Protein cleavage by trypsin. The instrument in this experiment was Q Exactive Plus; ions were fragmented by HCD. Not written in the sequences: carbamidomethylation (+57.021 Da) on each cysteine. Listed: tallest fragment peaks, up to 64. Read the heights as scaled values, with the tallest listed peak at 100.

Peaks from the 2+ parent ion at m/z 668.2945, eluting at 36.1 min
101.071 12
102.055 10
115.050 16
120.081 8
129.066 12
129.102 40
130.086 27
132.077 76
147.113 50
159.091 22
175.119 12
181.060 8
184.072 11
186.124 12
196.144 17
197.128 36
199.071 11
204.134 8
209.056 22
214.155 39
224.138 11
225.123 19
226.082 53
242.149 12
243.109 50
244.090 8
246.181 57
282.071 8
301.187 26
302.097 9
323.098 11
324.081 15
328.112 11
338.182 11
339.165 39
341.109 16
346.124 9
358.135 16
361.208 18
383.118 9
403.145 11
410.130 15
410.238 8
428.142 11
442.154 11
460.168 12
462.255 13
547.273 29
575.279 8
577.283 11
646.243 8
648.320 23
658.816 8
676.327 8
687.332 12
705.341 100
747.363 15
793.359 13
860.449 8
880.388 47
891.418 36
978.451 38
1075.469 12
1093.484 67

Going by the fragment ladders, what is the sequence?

With m/z 668.2945 and charge 2+, the precursor has a neutral mass of 1334.574 Da.

Here is the y series, read from the C-terminus and starting from water plus a proton (19.018):
y1 147.113: +128.095 = K
y2 246.181: +99.068 = V
y3 361.208: +115.027 = D
y ion 547.273: +186.065 = a gap that fits W, or A + D, or E + G (order open)
y ion 648.320: +101.047 = T
y ion 705.341: +57.021 = G
y ion 891.418: +186.077 = W
y ion 978.451: +87.033 = S
y ion 1093.484: +115.033 = possibly D
What is left from the last y ion to MH+: 242.10 = a gap that fits N + Q (order open)

b series read N-terminus first; origin at a proton (1.007):
b2 243.109: +242.102 = a gap that fits N + Q (order open)
b3 358.135: +115.026 = possibly D

The steps fix [242.102 Da][115.026 Da]SWGT[186.065 Da]DVK, where a mass stands for residues that they leave open.

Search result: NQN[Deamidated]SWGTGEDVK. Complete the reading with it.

242.102 Da is NQ, whose residues add up to 242.102.
115.026 Da is N[Deamidated], whose residues add up to 115.027.
186.065 Da is GE, whose residues add up to 186.064.
The peptide's calculated mass is 1334.574 Da.

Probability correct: 0.99
Ions assigned: 705.341 [y7], 1093.484 [y10], 246.181 [y2], 226.082 [b2-NH3], 147.113 [y1], 243.109 [b2], 129.102 [y1-H2O], 978.451 [y9], 891.418 [y8], 547.273 [y5], 130.086 [y1-NH3], 648.320 [y6], 159.091 [imm W], 361.208 [y3], 341.109 [b3-NH3], 358.135 [b3], 1075.469 [y10-H2O], 687.332 [y7-H2O], 101.071 [imm Q], 428.142 [b4-NH3], 403.145 [internal TGED], 102.055 [imm E], 302.097 [internal GED]